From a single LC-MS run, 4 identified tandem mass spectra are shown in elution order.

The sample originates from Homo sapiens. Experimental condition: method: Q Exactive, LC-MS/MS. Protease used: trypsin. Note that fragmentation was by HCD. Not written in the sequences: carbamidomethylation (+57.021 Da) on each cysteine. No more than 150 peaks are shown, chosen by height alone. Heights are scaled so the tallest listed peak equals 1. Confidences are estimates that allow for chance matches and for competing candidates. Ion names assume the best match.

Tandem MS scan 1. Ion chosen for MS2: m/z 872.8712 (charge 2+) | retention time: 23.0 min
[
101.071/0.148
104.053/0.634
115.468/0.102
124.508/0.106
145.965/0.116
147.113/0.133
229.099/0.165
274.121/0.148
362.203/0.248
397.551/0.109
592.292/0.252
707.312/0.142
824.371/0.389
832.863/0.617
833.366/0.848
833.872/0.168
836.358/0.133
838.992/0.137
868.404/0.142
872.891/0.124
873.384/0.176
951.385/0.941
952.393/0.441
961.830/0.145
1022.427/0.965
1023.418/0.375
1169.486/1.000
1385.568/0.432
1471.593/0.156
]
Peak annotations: y1 +K 147.11; y3 +SQ 362.20; y5 +TE 592.29; y6 +D 707.31; y7 +E 836.36; y8 +N(+0.98) 951.39; y9 +A 1022.43; y10 +F 1169.49; y13 +SSQ 1471.59; b3 +AAM 274.12; immonium Q 101.07; immonium M 104.05; y8 13C 952.39
Rank 1: AAMSSQFAN(+0.98)EDTESQK (prob. 99%)
Chemical formula: C70H109N19O31S
Theoretical neutral mass: 1743.7258 Da
From protein: Sodium-coupled neutral amino acid transporter 4 (SLC38A4, Q969I6)
Species: Homo sapiens
Measured neutral mass: 1743.728 Da
Residues whose order the peaks leave open: A1-M3, S4-Q6, T12-E13, S14-Q15

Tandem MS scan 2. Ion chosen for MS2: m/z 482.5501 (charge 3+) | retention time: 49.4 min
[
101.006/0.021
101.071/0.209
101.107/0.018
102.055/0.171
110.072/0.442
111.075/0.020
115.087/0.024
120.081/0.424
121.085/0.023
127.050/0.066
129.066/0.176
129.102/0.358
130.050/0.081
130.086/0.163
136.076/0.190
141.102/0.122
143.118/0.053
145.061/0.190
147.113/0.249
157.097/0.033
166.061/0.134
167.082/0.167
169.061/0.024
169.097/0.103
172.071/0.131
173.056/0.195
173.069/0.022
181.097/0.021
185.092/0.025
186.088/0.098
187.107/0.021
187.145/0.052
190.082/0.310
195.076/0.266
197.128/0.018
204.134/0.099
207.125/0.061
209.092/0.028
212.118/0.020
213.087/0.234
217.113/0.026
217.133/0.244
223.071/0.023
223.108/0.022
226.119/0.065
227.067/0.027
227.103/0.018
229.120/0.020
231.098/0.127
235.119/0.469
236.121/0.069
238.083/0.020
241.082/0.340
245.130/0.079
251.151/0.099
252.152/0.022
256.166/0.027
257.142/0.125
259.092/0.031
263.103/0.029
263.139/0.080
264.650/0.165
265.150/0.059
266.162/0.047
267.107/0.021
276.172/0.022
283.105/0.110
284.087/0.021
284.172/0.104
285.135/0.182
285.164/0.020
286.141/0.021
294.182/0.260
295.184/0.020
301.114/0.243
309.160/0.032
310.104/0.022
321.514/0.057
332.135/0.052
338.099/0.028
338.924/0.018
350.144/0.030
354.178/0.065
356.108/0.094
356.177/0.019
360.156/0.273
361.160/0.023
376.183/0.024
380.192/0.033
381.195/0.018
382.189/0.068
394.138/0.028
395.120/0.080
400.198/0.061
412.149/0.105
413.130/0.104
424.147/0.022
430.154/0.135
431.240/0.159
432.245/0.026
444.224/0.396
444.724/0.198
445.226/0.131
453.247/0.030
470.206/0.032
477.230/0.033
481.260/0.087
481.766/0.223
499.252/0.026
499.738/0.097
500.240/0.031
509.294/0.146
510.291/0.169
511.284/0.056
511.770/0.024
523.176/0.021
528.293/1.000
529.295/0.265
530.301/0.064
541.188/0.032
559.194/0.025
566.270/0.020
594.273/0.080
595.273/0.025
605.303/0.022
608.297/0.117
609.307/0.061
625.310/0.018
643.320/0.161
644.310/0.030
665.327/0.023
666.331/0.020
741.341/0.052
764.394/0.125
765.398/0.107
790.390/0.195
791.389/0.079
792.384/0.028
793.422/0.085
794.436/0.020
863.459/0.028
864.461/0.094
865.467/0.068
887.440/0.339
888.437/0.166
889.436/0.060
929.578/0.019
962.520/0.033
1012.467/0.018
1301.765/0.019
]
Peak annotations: y1 +K 147.11; y2 +F 294.18; y3 +H 431.24; y4 +P 528.29; y4^2 264.65; y5 +D 643.32; y6 +F 790.39; y7 +P 887.44; y7^2 444.22; y10^2 +N(+0.98)GQ 594.27; b2 +EE 259.09; b5 +N(+0.98)GQ 559.19; y1-18 129.10; y1-17 130.09; y2-18 276.17; y5-18 625.31; y8-18^2 499.25; y8-17^2 499.74; b2-18 241.08; b3-18 356.11; b4-18 413.13; b5-18 541.19; a1 102.06; a2 231.10; int. N(+0.98)GQ 301.11; int. DPH 350.14; int. PFD 360.16; int. PHF 382.19; int. EN(+0.98)GQ 430.15; immonium Q 101.07; immonium K 101.11; immonium H 110.07; immonium F 120.08; immonium H 13C 111.08; immonium F 13C 121.09; y4^2 13C 265.15; y2 13C 295.18; int. PFD 13C 361.16; y3 13C 432.25; y7^2 13C 444.72; y7^2 13C2 445.23; y8-17^2 13C 500.24; y4 13C 529.30; y4 13C2 530.30; y6 13C 791.39; y7 13C 888.44; y7 13C2 889.44
Rank 1: EEN(+0.98)GQPFDPHFK (prob. 90%) / EENGQ(+0.98)PFDPHFK (prob. 5%)
These differ only in where the modification sits.
Chemical formula: C65H88N16O22
Theoretical neutral mass: 1444.6259 Da
From protein: Cytochrome P450 2J2 (CYP2J2, P51589)
Species: Homo sapiens
Measured neutral mass: 1444.628 Da
Residues whose order the peaks leave open: N3-Q5

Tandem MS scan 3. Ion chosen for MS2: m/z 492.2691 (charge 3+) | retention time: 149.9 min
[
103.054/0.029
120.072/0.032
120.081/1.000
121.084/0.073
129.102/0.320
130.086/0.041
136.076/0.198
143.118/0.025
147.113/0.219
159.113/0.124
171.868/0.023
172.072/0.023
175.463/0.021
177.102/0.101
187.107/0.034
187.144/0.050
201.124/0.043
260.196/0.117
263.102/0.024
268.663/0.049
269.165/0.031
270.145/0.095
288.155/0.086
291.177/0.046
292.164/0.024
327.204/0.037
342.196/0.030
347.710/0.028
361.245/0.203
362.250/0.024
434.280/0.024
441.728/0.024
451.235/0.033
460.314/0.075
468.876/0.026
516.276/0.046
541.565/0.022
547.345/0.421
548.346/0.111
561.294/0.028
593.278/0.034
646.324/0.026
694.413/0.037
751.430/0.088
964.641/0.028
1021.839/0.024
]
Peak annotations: y1 +K 147.11; y2 +L 260.20; y3 +T 361.25; y4 +V 460.31; y5 +S 547.35; y6 +F 694.41; y6^2 347.71; y7 +G 751.43; b2 +YK 292.16; y1-18 129.10; y1-17 130.09; int. SV-28 159.11; int. SV 187.11; int. VT 201.12; int. FN(+0.98) 263.10; int. SVT-18 270.15; int. SVT 288.16; immonium F 120.08; immonium Y 136.08; immonium F 13C 121.08; y3 13C 362.25; y5 13C 548.35
Rank 1: YKGIFN(+0.98)GFSVTLK (prob. 99%)
Chemical formula: C71H107N15O19
Theoretical neutral mass: 1473.7868 Da
From protein: Solute carrier family 25 member 3 (SLC25A3, Q00325)
Species: Homo sapiens
Measured neutral mass: 1473.785 Da
Residues whose order the peaks leave open: Y1-K2, G3-N6

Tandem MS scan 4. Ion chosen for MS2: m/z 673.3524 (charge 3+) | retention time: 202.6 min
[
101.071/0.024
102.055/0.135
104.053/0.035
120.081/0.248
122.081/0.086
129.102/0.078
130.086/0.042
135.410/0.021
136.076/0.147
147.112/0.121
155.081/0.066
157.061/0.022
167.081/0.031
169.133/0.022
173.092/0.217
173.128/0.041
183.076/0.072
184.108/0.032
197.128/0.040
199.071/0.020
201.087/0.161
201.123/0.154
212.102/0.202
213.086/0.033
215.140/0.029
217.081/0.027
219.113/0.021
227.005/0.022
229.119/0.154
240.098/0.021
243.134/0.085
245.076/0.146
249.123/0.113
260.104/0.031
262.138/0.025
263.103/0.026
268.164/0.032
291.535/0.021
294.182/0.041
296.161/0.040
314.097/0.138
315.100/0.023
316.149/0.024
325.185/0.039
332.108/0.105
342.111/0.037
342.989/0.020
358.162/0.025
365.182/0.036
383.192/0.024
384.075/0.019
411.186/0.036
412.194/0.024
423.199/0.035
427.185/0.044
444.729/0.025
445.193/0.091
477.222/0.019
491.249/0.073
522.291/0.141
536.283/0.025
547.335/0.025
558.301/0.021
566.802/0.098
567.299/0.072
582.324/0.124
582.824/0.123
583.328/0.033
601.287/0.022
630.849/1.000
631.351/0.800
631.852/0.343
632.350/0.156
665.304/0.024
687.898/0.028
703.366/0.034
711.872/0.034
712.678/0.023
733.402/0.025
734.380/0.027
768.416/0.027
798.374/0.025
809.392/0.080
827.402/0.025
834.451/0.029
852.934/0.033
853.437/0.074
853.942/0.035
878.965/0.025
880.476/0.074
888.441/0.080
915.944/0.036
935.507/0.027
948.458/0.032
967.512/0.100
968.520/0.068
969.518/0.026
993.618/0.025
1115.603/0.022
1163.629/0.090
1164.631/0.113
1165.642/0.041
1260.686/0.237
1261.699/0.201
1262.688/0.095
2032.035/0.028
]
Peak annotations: y1 +K 147.11; y4 +RIM 547.34; y5 +W 733.40; y6 +F 880.48; y7 +S 967.51; y9 +PV 1163.63; y9^2 582.32; y10 +P 1260.69; y10^2 630.85; y14^2 852.93; b2 +EA 201.09; y1-18 129.10; y1-17 130.09; b2-18 183.08; b3-18 296.16; b4-18 411.19; a1 102.06; a2 173.09; int. PV-28 169.13; int. SI-28 173.13; int. PV 197.13; int. ES-18 199.07; int. SI 201.12; int. ES 217.08; int. LD 229.12; int. DE 245.08; int. PPV 294.18; int. DES-18 314.10; int. DES 332.11; int. LDES 445.19; immonium M 104.05; immonium F 120.08; int. DES-18 13C 315.10; y9^2 13C 582.82; y9^2 13C2 583.33; y10^2 13C 631.35; y10^2 13C2 631.85; y10^2 13C3 632.35; y7 13C 968.52; y7 13C2 969.52; y9 13C 1164.63; y9 13C2 1165.64; y10 13C 1261.70
Rank 1: EALDESIPPVSFWRIMK (prob. 99%)
Chemical formula: C93H144N22O26S
Theoretical neutral mass: 2017.0343 Da
From protein: ATP-dependent translocase ABCB1 (ABCB1, P08183)
Species: Homo sapiens
Measured neutral mass: 2017.035 Da
Residues whose order the peaks leave open: E1-A2, D4-I7, P9-V10, R14-M16